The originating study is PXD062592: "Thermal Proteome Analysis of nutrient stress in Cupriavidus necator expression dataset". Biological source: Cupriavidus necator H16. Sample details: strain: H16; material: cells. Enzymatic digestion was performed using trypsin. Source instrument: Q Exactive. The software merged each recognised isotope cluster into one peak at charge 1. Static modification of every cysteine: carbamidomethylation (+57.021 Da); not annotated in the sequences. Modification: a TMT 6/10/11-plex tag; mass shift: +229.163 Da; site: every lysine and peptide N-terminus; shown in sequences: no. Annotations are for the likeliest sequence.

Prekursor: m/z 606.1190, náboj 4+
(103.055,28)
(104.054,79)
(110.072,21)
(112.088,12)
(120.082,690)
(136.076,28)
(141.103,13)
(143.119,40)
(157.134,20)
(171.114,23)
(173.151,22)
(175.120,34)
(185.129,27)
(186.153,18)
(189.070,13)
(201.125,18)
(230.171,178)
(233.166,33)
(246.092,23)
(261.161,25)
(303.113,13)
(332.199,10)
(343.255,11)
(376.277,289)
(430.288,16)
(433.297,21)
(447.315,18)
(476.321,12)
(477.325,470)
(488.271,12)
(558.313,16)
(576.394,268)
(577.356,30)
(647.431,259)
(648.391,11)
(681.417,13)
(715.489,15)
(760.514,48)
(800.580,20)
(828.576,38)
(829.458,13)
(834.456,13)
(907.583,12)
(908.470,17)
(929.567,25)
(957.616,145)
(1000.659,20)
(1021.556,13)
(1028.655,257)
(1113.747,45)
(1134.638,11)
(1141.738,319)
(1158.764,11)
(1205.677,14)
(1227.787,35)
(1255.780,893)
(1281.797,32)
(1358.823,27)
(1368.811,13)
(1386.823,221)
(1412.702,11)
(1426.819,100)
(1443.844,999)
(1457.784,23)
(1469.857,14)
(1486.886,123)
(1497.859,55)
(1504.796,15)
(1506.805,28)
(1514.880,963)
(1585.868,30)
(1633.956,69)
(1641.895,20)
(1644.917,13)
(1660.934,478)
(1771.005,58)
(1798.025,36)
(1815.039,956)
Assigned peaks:
- imm. M, 104.054
- imm. F, 120.082
- int. AV-28, 143.119
- int. AL-28, 157.134
- int. AV, 171.114
- int. AL, 185.129
- int. MG, 189.070
- int. VT, 201.125
- tag ion, 230.171
- int. FL-28, 233.166
- int. NM, 246.092
- int. FL, 261.161
- int. NMG, 303.113
- int. AFL, 332.199
- y1, 376.277
- y2, 477.325
- y3, 576.394
- y4, 647.431
- b2, 715.489
- y5, 760.514
- a3, 800.580
- b3, 828.576
- y6, 907.583
- b4, 957.616
- a5, 1000.659
- b5, 1028.655
- a6, 1113.747
- b6, 1141.738
- a7, 1227.787
- b7, 1255.780
- a8, 1358.823
- b8-18, 1368.811
- b8, 1386.823
- b9-17, 1426.819
- b9, 1443.844
- a10, 1486.886
- b10-17, 1497.859
- b10, 1514.880
- b11-17, 1644.917
Assignment: KQIEALNMGAFLAVTK (high)
Formula: C102[13C]12H192N23[15N]3O28S; Calculated monoisotopic mass: 2420.4434 Da; Precursor mass error: +1.5 ppm; Backbone bonds with an ion: 14 of 15; Precursor neutral mass: 2420.447 Da; Residues whose order the peaks leave open: K1-Q2